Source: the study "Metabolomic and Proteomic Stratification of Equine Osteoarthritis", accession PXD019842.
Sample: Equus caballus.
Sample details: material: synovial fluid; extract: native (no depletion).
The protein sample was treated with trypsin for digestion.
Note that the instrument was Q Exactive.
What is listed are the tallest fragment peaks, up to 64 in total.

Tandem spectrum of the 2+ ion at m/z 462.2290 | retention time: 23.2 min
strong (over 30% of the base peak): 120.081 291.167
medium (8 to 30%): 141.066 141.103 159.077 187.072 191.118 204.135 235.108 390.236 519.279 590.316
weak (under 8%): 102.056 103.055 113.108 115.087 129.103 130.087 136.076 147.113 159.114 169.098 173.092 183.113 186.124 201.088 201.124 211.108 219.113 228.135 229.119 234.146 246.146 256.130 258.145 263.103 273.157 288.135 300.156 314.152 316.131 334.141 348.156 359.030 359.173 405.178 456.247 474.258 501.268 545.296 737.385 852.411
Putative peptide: ADFAEVSK(+57.02) (low)
Observed mass: 922.443 Da
Peak labels: E immonium at 102.056, F immonium at 120.081, a2+ at 159.077, internal-AE-CO at 173.092, y1-H2O+ at 186.124, b2+ at 187.072, internal-FA-CO at 191.118, internal-AE at 201.088, internal-EV-CO at 201.124, y1+ at 204.135, internal-EV-H2O at 211.108, internal-FA at 219.113, internal-EV at 229.119, internal-DF-CO at 235.108, internal-DF at 263.103, y2-H2O+ at 273.157, y2+ at 291.167, internal-AEV at 300.156, b3-H2O+ at 316.131, b3+ at 334.141, internal-FAE at 348.156, y3+ at 390.236, b4+ at 405.178, y4-H2O+ at 501.268, y4+ at 519.279, y5+ at 590.316, y6+ at 737.385, y7+ at 852.411